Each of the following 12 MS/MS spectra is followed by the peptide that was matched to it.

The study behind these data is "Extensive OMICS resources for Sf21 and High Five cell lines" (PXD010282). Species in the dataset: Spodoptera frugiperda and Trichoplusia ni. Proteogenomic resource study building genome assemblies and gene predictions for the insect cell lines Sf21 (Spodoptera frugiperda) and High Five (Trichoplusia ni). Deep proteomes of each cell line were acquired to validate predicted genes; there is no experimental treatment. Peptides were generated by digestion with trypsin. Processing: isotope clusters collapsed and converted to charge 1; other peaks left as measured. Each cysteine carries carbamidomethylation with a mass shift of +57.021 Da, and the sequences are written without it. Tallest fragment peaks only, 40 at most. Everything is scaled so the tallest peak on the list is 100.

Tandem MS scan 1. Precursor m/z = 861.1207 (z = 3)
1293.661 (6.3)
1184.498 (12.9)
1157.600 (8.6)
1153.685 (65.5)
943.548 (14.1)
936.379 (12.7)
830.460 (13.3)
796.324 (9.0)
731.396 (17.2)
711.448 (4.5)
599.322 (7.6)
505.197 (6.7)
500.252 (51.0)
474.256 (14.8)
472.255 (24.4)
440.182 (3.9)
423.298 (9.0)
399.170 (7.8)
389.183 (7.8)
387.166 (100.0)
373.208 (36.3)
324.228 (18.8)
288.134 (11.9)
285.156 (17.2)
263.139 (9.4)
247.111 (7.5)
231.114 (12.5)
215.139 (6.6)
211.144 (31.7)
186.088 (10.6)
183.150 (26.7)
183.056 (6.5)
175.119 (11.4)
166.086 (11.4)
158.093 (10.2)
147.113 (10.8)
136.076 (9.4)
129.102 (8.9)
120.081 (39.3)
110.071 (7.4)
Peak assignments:
immonium F	120.081
y(1)-H2O	129.102
immonium Y	136.076
y(1)	147.113
b(2)	247.111
int IIP	324.228
y(3)	373.208
int PILV	423.298
y(4)	474.256
b(4)	505.197
y(7)	731.396
b(6)	796.324
y(8)	830.460
b(8)-H2O	936.379
y(9)	943.548
y(11)	1153.685
b(10)-H2O	1184.498
Sequences that fit:
1) VM[Oxidation]EEYQTGFTIIPILVGSLTPEK - 0.90
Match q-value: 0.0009

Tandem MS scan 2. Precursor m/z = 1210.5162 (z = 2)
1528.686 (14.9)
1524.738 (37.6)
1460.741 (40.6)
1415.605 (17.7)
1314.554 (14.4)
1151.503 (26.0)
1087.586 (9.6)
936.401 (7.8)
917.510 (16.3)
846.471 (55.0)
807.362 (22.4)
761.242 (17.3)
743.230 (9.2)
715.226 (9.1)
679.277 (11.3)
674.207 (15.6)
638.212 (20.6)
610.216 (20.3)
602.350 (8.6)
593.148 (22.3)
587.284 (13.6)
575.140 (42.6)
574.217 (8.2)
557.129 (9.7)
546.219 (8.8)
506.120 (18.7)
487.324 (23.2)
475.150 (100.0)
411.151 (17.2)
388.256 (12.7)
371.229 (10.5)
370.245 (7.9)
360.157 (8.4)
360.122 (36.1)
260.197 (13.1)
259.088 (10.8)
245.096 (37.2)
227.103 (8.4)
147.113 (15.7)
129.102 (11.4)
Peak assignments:
y(1)-H2O	129.102
y(1)	147.113
y(2)	260.197
int PM[Oxidation]D	360.122
int PFD	360.157
y(3)-H2O	370.245
y(3)-NH3	371.229
y(3)	388.256
int PM[Oxidation]DD	475.150
y(4)	487.324
int PFDVQ	587.284
y(5)	602.350
int PM[Oxidation]DDY	638.212
int PEFSM[Oxidation]A	679.277
b(6)-H2O	715.226
y(7)	846.471
y(8)	917.510
y(13)-CH4SO	1460.741
y(13)	1524.738
Sequences that fit:
1) EEPM[Oxidation]DDYPEFSM[Oxidation]APFDVQIK - 0.90
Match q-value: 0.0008

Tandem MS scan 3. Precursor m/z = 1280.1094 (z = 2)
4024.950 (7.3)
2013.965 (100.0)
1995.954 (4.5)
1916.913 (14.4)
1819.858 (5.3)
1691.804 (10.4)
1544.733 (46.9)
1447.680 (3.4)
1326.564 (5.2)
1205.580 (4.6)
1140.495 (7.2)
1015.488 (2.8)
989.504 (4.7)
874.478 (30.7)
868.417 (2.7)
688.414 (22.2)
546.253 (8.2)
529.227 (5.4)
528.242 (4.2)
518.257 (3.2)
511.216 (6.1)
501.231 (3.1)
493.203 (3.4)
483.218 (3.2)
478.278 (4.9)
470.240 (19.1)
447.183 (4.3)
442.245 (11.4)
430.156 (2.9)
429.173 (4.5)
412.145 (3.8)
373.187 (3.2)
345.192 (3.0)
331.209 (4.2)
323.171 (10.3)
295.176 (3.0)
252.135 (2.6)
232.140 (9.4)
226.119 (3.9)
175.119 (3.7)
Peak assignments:
y(1)	175.119
int PGA	226.119
y(2)	232.140
int PPG	252.135
int PPGA	323.171
y(3)	331.209
int PGAF	373.187
b(5)-H2O	429.173
b(5)-NH3	430.156
b(5)	447.183
int PPGAF	470.240
y(4)	478.278
a(6)	518.257
b(6)-H2O	528.242
b(6)-NH3	529.227
b(6)	546.253
y(6)	688.414
b(10)	868.417
y(8)	874.478
y(9)	989.504
b(11)	1015.488
y(11)	1205.580
y(14)	1447.680
y(15)	1544.733
y(16)	1691.804
y(18)	1819.858
y(19)	1916.913
y(20)-H2O	1995.954
y(20)	2013.965
Sequences that fit:
1) TSGSNVPPGAFPGGQSEDGEPLFVGR - 0.99
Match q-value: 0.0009

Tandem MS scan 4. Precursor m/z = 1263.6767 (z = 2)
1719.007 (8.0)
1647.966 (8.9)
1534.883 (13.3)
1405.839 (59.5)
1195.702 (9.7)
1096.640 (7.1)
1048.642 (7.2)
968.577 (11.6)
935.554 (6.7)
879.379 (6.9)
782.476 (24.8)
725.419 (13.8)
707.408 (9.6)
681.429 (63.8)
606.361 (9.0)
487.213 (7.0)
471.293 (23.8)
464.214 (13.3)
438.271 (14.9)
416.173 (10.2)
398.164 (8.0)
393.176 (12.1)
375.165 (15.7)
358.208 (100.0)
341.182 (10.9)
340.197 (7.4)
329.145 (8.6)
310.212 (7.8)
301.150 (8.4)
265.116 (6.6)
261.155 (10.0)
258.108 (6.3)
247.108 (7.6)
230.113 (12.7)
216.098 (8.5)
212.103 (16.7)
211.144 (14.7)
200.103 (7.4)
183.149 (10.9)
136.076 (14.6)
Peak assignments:
immonium Y	136.076
int PI-CO	183.149
int QA	200.103
int PI	211.144
int PN	212.103
int SQ	216.098
int TQ	230.113
b(2)-H2O	247.108
int QE	258.108
y(2)	261.155
b(2)	265.116
int TQA	301.150
int PIV	310.212
int QEA	329.145
y(3)-H2O	340.197
y(3)-NH3	341.182
y(3)	358.208
b(3)-H2O	375.165
b(3)	393.176
int PIVQ	438.271
b(4)	464.214
y(4)	471.293
y(6)	681.429
y(7)	782.476
b(8)	879.379
y(9)	968.577
y(10)	1096.640
y(11)	1195.702
y(13)	1405.839
y(14)	1534.883
y(15)	1647.966
y(16)	1719.007
Sequences that fit:
1) YTQASQEALEPIVQSVTPILPNK - 0.99
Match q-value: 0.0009

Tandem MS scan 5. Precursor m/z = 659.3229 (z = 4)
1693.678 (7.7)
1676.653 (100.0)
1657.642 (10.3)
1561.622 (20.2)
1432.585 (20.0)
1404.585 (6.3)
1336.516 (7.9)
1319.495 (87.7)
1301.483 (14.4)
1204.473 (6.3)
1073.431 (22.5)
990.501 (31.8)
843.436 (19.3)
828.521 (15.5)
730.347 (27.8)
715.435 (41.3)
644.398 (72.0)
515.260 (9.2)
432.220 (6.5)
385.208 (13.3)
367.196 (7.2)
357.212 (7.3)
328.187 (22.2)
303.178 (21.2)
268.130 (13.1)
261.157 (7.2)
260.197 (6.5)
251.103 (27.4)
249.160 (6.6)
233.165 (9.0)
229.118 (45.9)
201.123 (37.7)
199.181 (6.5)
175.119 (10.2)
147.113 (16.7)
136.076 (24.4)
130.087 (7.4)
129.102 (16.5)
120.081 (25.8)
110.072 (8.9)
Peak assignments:
immonium H	110.072
y(1)-H2O	129.102
y(1)-NH3	130.087
y(1)	147.113
int TV	201.123
int DL	229.118
y(2)	260.197
int PSTV	385.208
y(6)	644.398
y(7)	715.435
y(8)	828.521
b(10)-NH3	1073.431
b(11)-NH3	1204.473
b(12)-NH3	1319.495
b(12)	1336.516
b(13)-NH3	1432.585
b(14)-NH3	1561.622
b(15)-NH3	1676.653
b(15)	1693.678
Sequences that fit:
1) QPDHSTHTGEMDLEDLIAPSTVIK - 0.90
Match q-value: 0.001

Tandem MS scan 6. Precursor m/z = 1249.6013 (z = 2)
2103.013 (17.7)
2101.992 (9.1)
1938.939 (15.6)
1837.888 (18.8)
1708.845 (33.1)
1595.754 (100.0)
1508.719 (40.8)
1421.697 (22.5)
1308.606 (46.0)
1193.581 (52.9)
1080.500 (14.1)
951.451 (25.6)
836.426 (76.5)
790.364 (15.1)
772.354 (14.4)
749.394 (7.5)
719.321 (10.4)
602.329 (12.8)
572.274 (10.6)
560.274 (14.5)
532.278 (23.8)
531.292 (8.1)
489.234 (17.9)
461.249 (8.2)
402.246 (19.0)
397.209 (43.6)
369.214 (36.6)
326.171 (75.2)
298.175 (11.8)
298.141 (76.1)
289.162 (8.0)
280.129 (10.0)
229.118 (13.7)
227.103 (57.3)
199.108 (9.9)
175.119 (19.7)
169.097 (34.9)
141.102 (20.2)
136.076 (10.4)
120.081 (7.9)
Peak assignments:
immonium F	120.081
immonium Y	136.076
a(2)	141.102
b(2)	169.097
y(1)	175.119
int PE-CO	199.108
int PE	227.103
int EV	229.118
b(3)-H2O	280.129
y(2)	289.162
b(3)	298.141
int PEV	326.171
a(4)	369.214
b(4)	397.209
y(3)	402.246
int PEVY	489.234
y(4)	531.292
a(5)	532.278
b(5)	560.274
y(5)	602.329
int PEVYTE	719.321
y(6)	749.394
b(7)-H2O	772.354
b(7)	790.364
y(7)	836.426
y(8)	951.451
y(9)	1080.500
y(10)	1193.581
y(11)	1308.606
y(12)	1421.697
y(13)	1508.719
y(14)	1595.754
y(15)	1708.845
y(16)	1837.888
y(17)	1938.939
y(18)	2101.992
y(18) M+1	2103.013
Sequences that fit:
1) APEVYTEISSLDLEDSFAELNR - 0.99
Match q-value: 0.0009

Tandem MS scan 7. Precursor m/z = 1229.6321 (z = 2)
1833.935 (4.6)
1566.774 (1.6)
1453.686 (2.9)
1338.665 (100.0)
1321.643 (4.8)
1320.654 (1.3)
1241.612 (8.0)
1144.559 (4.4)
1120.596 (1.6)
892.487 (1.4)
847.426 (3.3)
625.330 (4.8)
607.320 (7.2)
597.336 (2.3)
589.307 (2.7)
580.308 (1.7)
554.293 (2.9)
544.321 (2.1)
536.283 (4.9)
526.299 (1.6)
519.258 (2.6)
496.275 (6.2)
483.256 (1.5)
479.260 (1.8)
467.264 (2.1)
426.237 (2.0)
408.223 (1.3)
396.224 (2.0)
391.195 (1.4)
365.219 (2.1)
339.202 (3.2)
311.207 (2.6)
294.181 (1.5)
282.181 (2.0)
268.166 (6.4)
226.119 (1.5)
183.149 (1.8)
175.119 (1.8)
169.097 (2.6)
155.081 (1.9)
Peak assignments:
b(2)	155.081
int AP	169.097
y(1)	175.119
int GAP	226.119
b(3)	268.166
int PLA	282.181
a(4)	311.207
b(4)	339.202
b(5)-H2O	408.223
b(5)	426.237
b(6)-H2O	479.260
int PAVID	496.275
a(7)	526.299
b(7)-H2O	536.283
y(4)	544.321
b(7)	554.293
a(8)	597.336
b(8)-H2O	607.320
b(8)	625.330
y(7)	847.426
b(11)	892.487
b(13)	1120.596
y(10)	1144.559
y(11)	1241.612
y(12)-H2O	1320.654
y(12)-NH3	1321.643
y(12)	1338.665
y(13)	1453.686
y(14)	1566.774
y(17)	1833.935
Sequences that fit:
1) GPLASAGAPAVIDPPPAESSEQQLR - 0.99
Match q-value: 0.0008

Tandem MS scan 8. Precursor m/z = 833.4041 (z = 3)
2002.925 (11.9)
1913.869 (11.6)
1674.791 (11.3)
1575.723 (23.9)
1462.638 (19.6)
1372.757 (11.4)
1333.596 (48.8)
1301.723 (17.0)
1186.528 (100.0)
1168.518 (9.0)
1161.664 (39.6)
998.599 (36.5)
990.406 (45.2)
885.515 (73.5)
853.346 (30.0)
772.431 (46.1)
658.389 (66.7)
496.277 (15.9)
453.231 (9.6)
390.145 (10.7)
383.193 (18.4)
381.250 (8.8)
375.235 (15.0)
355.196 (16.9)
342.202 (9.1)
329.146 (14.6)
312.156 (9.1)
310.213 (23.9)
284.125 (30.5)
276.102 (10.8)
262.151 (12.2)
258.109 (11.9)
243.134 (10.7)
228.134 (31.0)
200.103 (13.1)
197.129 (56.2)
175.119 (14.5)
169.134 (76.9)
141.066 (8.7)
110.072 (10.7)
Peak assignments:
immonium H	110.072
y(1)	175.119
y(2)	262.151
b(3)	284.125
int PVL	310.213
int DPV	312.156
int AQE	329.146
int EVL	342.202
a(4)	355.196
int PVLA	381.250
b(4)	383.193
b(5)	496.277
y(7)	853.346
y(8)	990.406
y(10)-H2O	1168.518
y(10)	1186.528
y(11)	1333.596
y(12)	1462.638
y(13)	1575.723
y(14)	1674.791
y(16)-H2O	1913.869
y(17)	2002.925
Sequences that fit:
1) ADPVLAQEVLEFPVHSQSECSR - 0.99
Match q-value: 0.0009

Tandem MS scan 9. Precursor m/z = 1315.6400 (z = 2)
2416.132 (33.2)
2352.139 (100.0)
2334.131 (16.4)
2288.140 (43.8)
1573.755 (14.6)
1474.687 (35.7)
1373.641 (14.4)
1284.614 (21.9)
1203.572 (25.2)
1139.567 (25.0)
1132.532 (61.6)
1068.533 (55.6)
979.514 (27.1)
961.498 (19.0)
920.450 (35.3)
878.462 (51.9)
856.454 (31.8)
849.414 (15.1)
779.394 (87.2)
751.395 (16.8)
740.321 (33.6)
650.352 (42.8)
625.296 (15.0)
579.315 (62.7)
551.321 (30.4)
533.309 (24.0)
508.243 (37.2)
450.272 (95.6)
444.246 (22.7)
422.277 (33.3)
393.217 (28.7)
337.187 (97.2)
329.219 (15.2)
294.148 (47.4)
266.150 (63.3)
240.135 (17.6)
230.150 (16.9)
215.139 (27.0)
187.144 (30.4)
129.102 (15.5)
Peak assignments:
y(1)-H2O	129.102
a(2)	187.144
b(2)	215.139
y(2)-CH4SO	230.150
int PAA	240.135
int PPA	266.150
y(2)	294.148
y(3)-CH4SO	329.219
int PPAA	337.187
y(3)	393.217
y(4)-CH4SO	444.246
int PPAAI	450.272
y(4)	508.243
b(6)-H2O	533.309
b(6)	551.321
int PPAAIE	579.315
y(8)	849.414
y(9)-CH4SO	856.454
y(9)	920.450
y(11)-CH4SO	1068.533
y(11)	1132.532
y(12)-CH4SO	1139.567
y(12)	1203.572
y(14)-CH4SO	1373.641
y(15)-CH4SO	1474.687
y(16)-CH4SO	1573.755
y(24)-CH4SO	2352.139
y(24)	2416.132
Sequences that fit:
1) TLPPAAIEAEVTSM[Oxidation]APDAGGNIDVM[Oxidation]K - 0.90
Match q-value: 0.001

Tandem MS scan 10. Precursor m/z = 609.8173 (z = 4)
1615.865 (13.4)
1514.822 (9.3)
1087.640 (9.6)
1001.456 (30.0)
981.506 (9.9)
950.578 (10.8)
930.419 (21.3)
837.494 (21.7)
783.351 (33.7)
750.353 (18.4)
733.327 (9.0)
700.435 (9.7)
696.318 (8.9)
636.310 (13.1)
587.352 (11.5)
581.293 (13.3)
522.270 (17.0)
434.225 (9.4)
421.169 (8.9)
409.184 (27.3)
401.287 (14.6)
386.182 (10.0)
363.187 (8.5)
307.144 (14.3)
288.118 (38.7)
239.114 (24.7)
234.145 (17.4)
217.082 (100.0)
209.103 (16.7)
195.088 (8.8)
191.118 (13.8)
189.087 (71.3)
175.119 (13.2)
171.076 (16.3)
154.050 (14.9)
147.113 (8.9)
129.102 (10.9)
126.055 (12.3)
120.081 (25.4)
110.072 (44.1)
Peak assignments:
immonium H	110.072
y(1)	175.119
b(2)	209.103
y(3)	401.287
b(4)	409.184
b(5)	522.270
y(5)	587.352
b(6)	636.310
y(6)	700.435
b(7)-NH3	733.327
b(7)	750.353
y(7)	837.494
y(8)	950.578
y(9)	1087.640
y(13)	1514.822
y(14)	1615.865
Sequences that fit:
1) HAEALNNATANNQHLHIADIIR - 0.99
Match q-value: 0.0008

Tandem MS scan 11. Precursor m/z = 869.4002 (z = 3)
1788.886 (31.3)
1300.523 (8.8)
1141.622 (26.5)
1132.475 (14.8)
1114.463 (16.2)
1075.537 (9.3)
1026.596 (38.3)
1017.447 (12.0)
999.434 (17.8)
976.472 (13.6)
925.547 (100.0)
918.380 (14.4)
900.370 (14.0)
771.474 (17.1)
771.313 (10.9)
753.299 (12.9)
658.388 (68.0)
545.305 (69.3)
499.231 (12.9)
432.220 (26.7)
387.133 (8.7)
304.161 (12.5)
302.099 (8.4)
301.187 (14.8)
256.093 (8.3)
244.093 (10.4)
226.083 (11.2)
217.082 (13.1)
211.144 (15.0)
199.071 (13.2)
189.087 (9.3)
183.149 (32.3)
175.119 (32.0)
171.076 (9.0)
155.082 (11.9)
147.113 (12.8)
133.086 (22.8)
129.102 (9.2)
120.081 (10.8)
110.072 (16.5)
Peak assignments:
immonium H	110.072
immonium F	120.081
int GP	155.082
y(1)	175.119
int PI-CO	183.149
a(2)	189.087
b(2)-H2O	199.071
int PI	211.144
b(2)	217.082
b(3)-H2O	256.093
int DEG	302.099
y(2)	304.161
y(3)	432.220
int HFVD	499.231
y(4)	545.305
y(5)	658.388
b(7)-H2O	753.299
b(7)	771.313
y(6)	771.474
b(8)-H2O	900.370
b(8)	918.380
y(8)	925.547
b(9)-H2O	999.434
b(9)	1017.447
y(9)	1026.596
b(10)-H2O	1114.463
b(10)	1132.475
y(10)	1141.622
b(12)-H2O	1300.523
Sequences that fit:
1) ESGCTVHFVDEGM[Oxidation]DTGPIILQER - 0.99
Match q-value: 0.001

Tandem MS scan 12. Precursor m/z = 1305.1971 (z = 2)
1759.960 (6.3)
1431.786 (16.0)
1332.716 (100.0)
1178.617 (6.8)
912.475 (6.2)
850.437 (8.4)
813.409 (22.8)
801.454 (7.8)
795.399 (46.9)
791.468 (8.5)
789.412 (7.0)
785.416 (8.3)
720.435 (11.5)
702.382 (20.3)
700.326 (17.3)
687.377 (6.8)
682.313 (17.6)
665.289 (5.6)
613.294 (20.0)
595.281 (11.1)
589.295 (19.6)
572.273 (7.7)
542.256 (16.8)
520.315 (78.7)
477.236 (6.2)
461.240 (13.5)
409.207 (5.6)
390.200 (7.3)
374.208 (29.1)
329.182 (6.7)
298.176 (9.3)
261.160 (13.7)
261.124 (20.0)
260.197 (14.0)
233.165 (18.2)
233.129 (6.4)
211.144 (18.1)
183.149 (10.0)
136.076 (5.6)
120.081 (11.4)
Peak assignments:
immonium F	120.081
immonium Y	136.076
int PL-CO	183.149
int PL	211.144
int PY-CO	233.129
a(2)	233.165
y(2)	260.197
int PY	261.124
b(2)	261.160
int SPL	298.176
int SQL	329.182
int PLY	374.208
b(3)	390.200
int SPLY	461.240
b(4)	477.236
y(4)	520.315
int PGSTAQ	542.256
b(6)	687.377
int PLYSQL	702.382
y(6)	720.435
y(7)	791.468
b(7)	850.437
b(10)	1178.617
y(13)	1332.716
y(14)	1431.786
y(17)	1759.960
Sequences that fit:
1) FIESPLYSQLVPGSTAQASIPYLK - 0.90
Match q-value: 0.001